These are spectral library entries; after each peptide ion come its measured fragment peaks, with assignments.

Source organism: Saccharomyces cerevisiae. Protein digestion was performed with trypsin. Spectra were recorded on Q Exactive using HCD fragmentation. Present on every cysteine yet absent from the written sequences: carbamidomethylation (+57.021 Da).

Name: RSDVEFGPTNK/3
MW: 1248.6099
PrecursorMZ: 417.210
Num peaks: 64
87.056 7 imm(N)
87.100 10
102.056 39 imm(E)
120.081 100 imm(F)
127.087 10
129.103 52 y1-H2O+
130.050 9
130.087 9 y1-NH3+
136.076 21
143.118 89
147.113 27 y1+
155.082 6
171.113 21
175.119 50
185.165 53
191.085 15
201.124 6
213.160 13
218.150 11
219.080 14
226.119 10
230.078 6
230.132 15 y4++
244.130 6 y2-NH3+
261.157 15 y2+
269.125 8
288.204 11
318.149 10
332.178 6 y6++
338.183 9
359.168 47 b3+
362.203 8 y3+
365.699 16
375.200 7
382.210 9
384.226 13
384.726 23
399.233 7
401.215 20
407.727 7
408.233 10
445.254 7
458.236 50 b4+
459.255 31 y4+
488.283 6
512.767 8
514.300 19
516.278 38 y5+
546.324 8
559.284 11 a5+
561.273 14
569.784 24
575.289 6
587.280 76 b5+
613.370 13
614.371 14
618.321 18
619.324 35
622.289 7
625.343 12
661.351 32
662.353 40
695.391 6
732.407 6
Confidence: 0.99